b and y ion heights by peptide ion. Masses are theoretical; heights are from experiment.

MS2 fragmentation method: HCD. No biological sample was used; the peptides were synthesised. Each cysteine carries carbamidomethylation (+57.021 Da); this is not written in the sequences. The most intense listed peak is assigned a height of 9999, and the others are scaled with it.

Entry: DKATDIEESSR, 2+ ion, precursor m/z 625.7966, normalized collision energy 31
    175.12 1038 (y1)
    244.13 2844 (b2)
    315.17 2333 (b3)
    349.18 900 (y3)
    416.21 867 (b4)
    478.23 967 (y4)
    531.24 1276 (b5)
    568.28 2287 (y10²⁺)
    607.27 2512 (y5)
    644.33 465 (b6)
    720.35 3122 (y6)
    835.38 4001 (y7)
    936.43 7592 (y8)
    989.44 795 (b9)
    1007.46 9999 (y9)

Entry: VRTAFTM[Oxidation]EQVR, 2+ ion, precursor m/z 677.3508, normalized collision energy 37
    175.12 9999 (y1)
    256.18 3166 (b2)
    274.19 1898 (y2)
    338.69 344 (b6²⁺)
    357.22 948 (b3)
    402.25 3698 (y3)
    428.26 667 (b4)
    531.29 1472 (y4)
    540.76 252 (b9²⁺)
    575.33 1697 (b5)
    676.38 2361 (b6)
    678.32 306 (y5)
    779.37 809 (y6)
    823.41 796 (b7)
    926.44 588 (y7)
    952.46 743 (b8)
    997.48 328 (y8)
    1080.51 735 (b9)
    1098.52 1276 (y9)
    1179.58 214 (b10)

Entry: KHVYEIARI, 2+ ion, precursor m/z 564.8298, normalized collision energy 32
    132.10 119 (y1)
    266.16 2042 (b2)
    288.20 189 (y2)
    359.24 382 (y3)
    365.23 1416 (b3)
    472.32 760 (y4)
    499.28 518 (b8²⁺)
    500.78 9999 (y8²⁺)
    528.29 624 (b4)
    601.37 1020 (y5)
    657.34 139 (b5)
    764.43 6274 (y6)
    770.42 67 (b6)
    841.46 47 (b7)
    863.50 6225 (y7)
    1000.56 1448 (y8)

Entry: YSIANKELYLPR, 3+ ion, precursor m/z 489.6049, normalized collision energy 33
    175.12 3569 (y1)
    251.10 5029 (b2)
    272.17 6669 (y2)
    385.26 4482 (y3)
    403.71 381 (b7²⁺)
    435.22 439 (b4)
    459.77 1969 (y7²⁺)
    516.80 3650 (y8²⁺)
    548.32 9232 (y4)
    552.31 7128 (y9²⁺)
    598.32 553 (b10²⁺)
    608.86 6362 (y10²⁺)
    652.37 9999 (y11²⁺)
    661.40 7655 (y5)
    677.36 1236 (b6)
    790.45 6537 (y6)
    806.40 1193 (b7)
    918.54 1482 (y7)
    1032.58 1418 (y8)
    1103.62 1187 (y9)

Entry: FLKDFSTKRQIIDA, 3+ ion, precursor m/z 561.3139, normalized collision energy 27
    205.08 3110 (y2)
    261.16 1467 (b2)
    318.17 456 (y3)
    504.28 1954 (b4)
    589.83 2101 (y10²⁺)
    626.35 905 (b10²⁺)
    647.34 2126 (y11²⁺)
    682.89 4082 (b11²⁺)
    711.39 9999 (y12²⁺)
    715.41 499 (y6)
    739.43 4655 (b12²⁺)
    767.93 2291 (y13²⁺)
    796.94 2096 (b13²⁺)

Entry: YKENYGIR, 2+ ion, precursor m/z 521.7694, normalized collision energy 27
    175.12 480 (y1)
    268.13 25 (b4²⁺)
    288.20 86 (y2)
    292.17 2524 (b2)
    345.22 692 (y3)
    376.19 21 (y6²⁺)
    421.21 851 (b3)
    440.24 5009 (y7²⁺)
    508.29 703 (y4)
    535.25 164 (b4)
    622.33 2191 (y5)
    698.31 140 (b5)
    751.37 9999 (y6)
    755.34 56 (b6)
    868.42 199 (b7)
    879.47 500 (y7)

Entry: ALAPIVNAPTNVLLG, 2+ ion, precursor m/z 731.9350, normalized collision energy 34
    185.13 9999 (b2)
    189.12 7621 (y2)
    256.17 5185 (b3)
    302.21 968 (y3)
    353.22 1316 (b4)
    466.30 1640 (b5)
    565.37 2815 (b6)
    679.41 2279 (b7)
    713.42 734 (y7)
    750.45 5971 (b8)
    784.46 366 (y8)
    948.55 992 (b10)
    1062.59 5810 (b11)
    1161.66 4055 (b12)
    1274.75 622 (b13)

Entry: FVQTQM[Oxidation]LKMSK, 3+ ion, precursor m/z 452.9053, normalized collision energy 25
    147.11 1501 (y1)
    234.14 799 (y2)
    247.14 3061 (y4²⁺)
    247.14 3061 (b2)
    365.19 964 (y3)
    375.20 404 (b3)
    377.20 242 (y6²⁺)
    441.23 409 (y7²⁺)
    476.25 131 (b4)
    491.76 4926 (y8²⁺)
    493.28 590 (y4)
    555.79 9999 (y9²⁺)
    605.32 3300 (y10²⁺)
    606.36 282 (y5)
    753.40 566 (y6)
    864.43 134 (b7)
    881.46 432 (y7)
    982.51 485 (y8)

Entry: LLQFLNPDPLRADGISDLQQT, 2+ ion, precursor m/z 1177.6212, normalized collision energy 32
    227.18 3950 (b2)
    248.12 2800 (y2)
    355.23 9999 (b3)
    376.18 1197 (y3)
    502.30 8813 (b4)
    615.39 3520 (b5)
    729.43 2524 (b6)
    1038.56 957 (b9)
    1307.75 1224 (b11)
    1413.73 9272 (y13)
    1493.81 2810 (b13)
    1625.81 6806 (y15)
    1663.92 1369 (b15)

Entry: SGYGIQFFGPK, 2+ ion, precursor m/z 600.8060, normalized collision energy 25
    145.06 498 (b2)
    147.11 79 (y1)
    244.17 486 (y2)
    301.19 1877 (y3)
    308.12 1772 (b3)
    362.19 89 (y6²⁺)
    365.15 2756 (b4)
    418.74 442 (y7²⁺)
    447.25 154 (y8²⁺)
    448.26 1017 (y4)
    478.23 1412 (b5)
    528.78 5566 (y9²⁺)
    557.29 559 (y10²⁺)
    595.32 2595 (y5)
    606.29 320 (b6)
    723.38 7734 (y6)
    753.36 175 (b7)
    836.47 2361 (y7)
    893.49 9999 (y8)
    900.43 221 (b8)
    957.45 90 (b9)
    1056.55 803 (y9)
    1113.57 175 (y10)

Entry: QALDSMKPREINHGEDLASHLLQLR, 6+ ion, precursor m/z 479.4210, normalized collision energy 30
    175.12 1504 (y1)
    200.10 152 (b2)
    208.63 102 (y3²⁺)
    265.18 131 (y4²⁺)
    288.20 1203 (y2)
    321.72 380 (y5²⁺)
    390.25 2140 (y6²⁺)
    416.26 4494 (y3)
    428.21 123 (b4)
    433.76 1599 (y7²⁺)
    469.28 2302 (y8²⁺)
    496.94 574 (y13³⁺)
    525.82 1448 (y9²⁺)
    529.35 9999 (y4)
    583.34 2500 (y10²⁺)
    607.96 161 (b16³⁺)
    642.43 5390 (y5)
    647.86 739 (y11²⁺)
    676.37 1880 (y12²⁺)
    698.34 593 (b19³⁺)
    700.04 1282 (y18³⁺)
    742.74 529 (y19³⁺)
    744.90 246 (y13²⁺)
    779.49 800 (y6)
    866.52 766 (y7)
    937.56 354 (y8)

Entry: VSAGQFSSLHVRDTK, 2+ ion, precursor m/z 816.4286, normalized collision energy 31
    147.11 755 (y1)
    187.11 1319 (b2)
    248.16 5829 (y2)
    258.14 462 (b3)
    315.17 931 (b4)
    363.19 879 (y3)
    443.22 1626 (b5)
    519.29 4292 (y4)
    521.79 588 (y9²⁺)
    590.29 1065 (b6)
    595.32 1864 (y10²⁺)
    618.36 3364 (y5)
    659.35 2309 (y11²⁺)
    687.86 5263 (y12²⁺)
    692.85 2527 (b13²⁺)
    723.38 8334 (y13²⁺)
    743.38 2597 (b14²⁺)
    755.42 7294 (y6)
    766.89 8608 (y14²⁺)
    868.50 2302 (y7)
    877.44 413 (b9)
    955.53 4670 (y8)
    1014.50 2121 (b10)
    1042.56 9999 (y9)
    1113.57 1276 (b11)
    1189.63 8686 (y10)
    1269.67 543 (b12)
    1317.69 1506 (y11)
    1374.71 1860 (y12)
    1384.70 4265 (b13)
    1445.75 1177 (y13)
    1532.78 518 (y14)

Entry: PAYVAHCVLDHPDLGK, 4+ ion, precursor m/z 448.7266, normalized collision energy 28
    147.11 1207 (y1)
    169.10 2973 (b2)
    204.13 1113 (y2)
    265.15 9999 (y5²⁺)
    317.22 3642 (y3)
    320.17 2235 (b6²⁺)
    332.16 1194 (b3)
    333.68 1438 (y6²⁺)
    385.19 430 (y10³⁺)
    391.20 372 (y7²⁺)
    400.18 1515 (b7²⁺)
    421.87 1283 (b11³⁺)
    430.88 1401 (y11³⁺)
    431.23 1711 (b4)
    432.25 1854 (y4)
    447.74 1193 (y8²⁺)
    449.72 834 (b8²⁺)
    454.56 1329 (y12³⁺)
    487.58 1961 (y13³⁺)
    492.56 2839 (b13³⁺)
    497.27 1604 (y9²⁺)
    502.27 1953 (b5)
    506.26 210 (b9²⁺)
    529.30 6235 (y5)
    541.94 7450 (y14³⁺)
    549.26 1529 (b15³⁺)
    563.77 3361 (b10²⁺)
    565.62 7572 (y15³⁺)
    577.29 2993 (y10²⁺)
    632.30 1310 (b11²⁺)
    639.32 673 (b6)
    645.82 2170 (y11²⁺)
    666.36 778 (y6)
    681.34 3276 (y12²⁺)
    730.87 1299 (y13²⁺)
    738.34 268 (b13²⁺)
    781.38 750 (y7)
    799.36 256 (b7)
    812.40 211 (y14²⁺)
    894.47 673 (y8)
    898.42 185 (b8)
    993.54 150 (y9)
    1126.54 1199 (b10)
    1153.57 269 (y10)

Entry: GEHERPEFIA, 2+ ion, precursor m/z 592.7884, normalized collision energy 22
    187.07 85 (b2)
    203.14 500 (y2)
    324.13 384 (b3)
    350.21 119 (y3)
    418.19 211 (b7²⁺)
    453.17 247 (b4)
    491.72 3469 (b8²⁺)
    499.76 2284 (y8²⁺)
    548.26 9999 (b9²⁺)
    564.28 149 (y9²⁺)
    576.30 416 (y5)
    609.27 574 (b5)
    732.40 284 (y6)
    835.37 288 (b7)
    861.45 572 (y7)
    982.44 1269 (b8)
    998.51 150 (y8)
    1095.52 87 (b9)